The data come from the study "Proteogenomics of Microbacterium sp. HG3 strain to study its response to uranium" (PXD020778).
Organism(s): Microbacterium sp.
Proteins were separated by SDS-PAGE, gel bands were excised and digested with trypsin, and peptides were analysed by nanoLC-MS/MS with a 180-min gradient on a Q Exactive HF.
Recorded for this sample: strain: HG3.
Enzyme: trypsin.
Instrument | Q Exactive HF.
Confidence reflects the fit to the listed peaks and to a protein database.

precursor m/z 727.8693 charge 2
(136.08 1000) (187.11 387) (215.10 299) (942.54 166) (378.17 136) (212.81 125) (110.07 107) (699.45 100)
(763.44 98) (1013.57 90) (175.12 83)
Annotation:
y1: 175.12
y6: 763.44
b2: 215.10
b3: 378.17
y6-CH4SO: 699.45
y8-CH4SO: 942.54
y9-CH4SO: 1013.57
a2: 187.11
imm. Y: 136.08
Sequence: DVYAQDKTVIM[Oxidation]R
Match confidence: high, 90%
Molecular formula: C62H103N17O21S | Precursor error: +0.4 ppm | Intensity explained: 91% | Measured neutral mass: 1453.724 Da | Order not fixed by the main ion series: D1-V2, A4-D6, K7-M11